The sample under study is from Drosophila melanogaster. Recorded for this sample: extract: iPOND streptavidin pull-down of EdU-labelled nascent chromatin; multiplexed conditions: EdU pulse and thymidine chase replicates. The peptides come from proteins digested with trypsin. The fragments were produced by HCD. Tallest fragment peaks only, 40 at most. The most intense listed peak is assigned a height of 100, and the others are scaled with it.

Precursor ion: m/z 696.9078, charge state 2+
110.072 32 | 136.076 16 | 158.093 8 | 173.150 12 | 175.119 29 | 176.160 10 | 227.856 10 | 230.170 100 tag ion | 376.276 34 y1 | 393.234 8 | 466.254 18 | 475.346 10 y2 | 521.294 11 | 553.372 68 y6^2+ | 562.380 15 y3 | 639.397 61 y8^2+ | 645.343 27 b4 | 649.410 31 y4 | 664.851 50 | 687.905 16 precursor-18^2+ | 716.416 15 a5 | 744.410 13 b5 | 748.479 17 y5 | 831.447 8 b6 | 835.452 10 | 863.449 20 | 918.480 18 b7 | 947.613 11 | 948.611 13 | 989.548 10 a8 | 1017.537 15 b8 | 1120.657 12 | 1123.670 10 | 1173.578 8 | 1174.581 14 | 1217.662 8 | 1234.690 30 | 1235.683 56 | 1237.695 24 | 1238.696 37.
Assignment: DGDK(tmt)VSSVK(tmt)
Match confidence: confident, 99%
Modifications: a TMT 6/10/11-plex tag on K4 and a TMT 6/10/11-plex tag on K9
Formula: C54[13C]8H107N13[15N]2O20
Calculated monoisotopic mass: 1391.8026 Da
Error: -1.1 ppm
Cleavages seen: 7 of 8
Protein: Translocon-associated protein subunit delta (Tapdelta, Q7KLX3)
Residues: 114-122
Taxon: Drosophila melanogaster